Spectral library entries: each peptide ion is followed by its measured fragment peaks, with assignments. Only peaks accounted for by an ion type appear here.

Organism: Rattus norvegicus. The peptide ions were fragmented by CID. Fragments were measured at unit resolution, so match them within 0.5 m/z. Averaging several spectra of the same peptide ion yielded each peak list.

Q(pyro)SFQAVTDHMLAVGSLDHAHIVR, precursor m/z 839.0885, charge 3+
	mz=474.2 int=212 b4
	mz=524.4 int=215 y4
	mz=545.2 int=559 b5
	mz=546.2 int=215 b5 iso1
	mz=595.4 int=152 y5
	mz=681.7 int=202 y19^3
	mz=732.5 int=274 y6
	mz=760.2 int=244 y14^2
	mz=828.7 int=708 y15^2
	mz=885.9 int=180 y16^2
	mz=936.4 int=999 y17^2
	mz=986.3 int=802 y18^2
	mz=1021.5 int=411 y19^2
	mz=1065.2 int=164 b20^2
	mz=1104.6 int=272 y10
	mz=1121.6 int=145 b21^2
	mz=1171.1 int=210 b22^2
Conf.: 99%

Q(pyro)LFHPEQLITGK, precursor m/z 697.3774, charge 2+
	mz=305.2 int=89 y3
	mz=418.3 int=28 y4
	mz=481.3 int=246 a4
	mz=509.2 int=351 b4
	mz=510.2 int=83 b4 iso1
	mz=511.9 int=125 y9^2
	mz=531.4 int=25 y5
	mz=585.5 int=26 y10^2
	mz=659.4 int=37 y6
	mz=660.4 int=14 y6 iso1
	mz=688.6 int=67 precursor-H2O^2
	mz=735.3 int=34 b6
	mz=736.4 int=12 b6 iso1
	mz=788.5 int=27 y7
	mz=863.4 int=48 b7
	mz=864.4 int=22 b7 iso1
	mz=867.5 int=33 y8-H2O
	mz=885.5 int=999 y8
	mz=886.5 int=382 y8 iso1
	mz=976.4 int=90 b8
	mz=977.5 int=43 b8 iso1
	mz=1022.5 int=24 y9
	mz=1023.5 int=11 y9 iso1
	mz=1089.5 int=171 b9
	mz=1090.5 int=86 b9 iso1
	mz=1172.5 int=52 b10-H2O
	mz=1190.5 int=24 b10
	mz=1191.5 int=15 b10 iso1
Conf.: 99%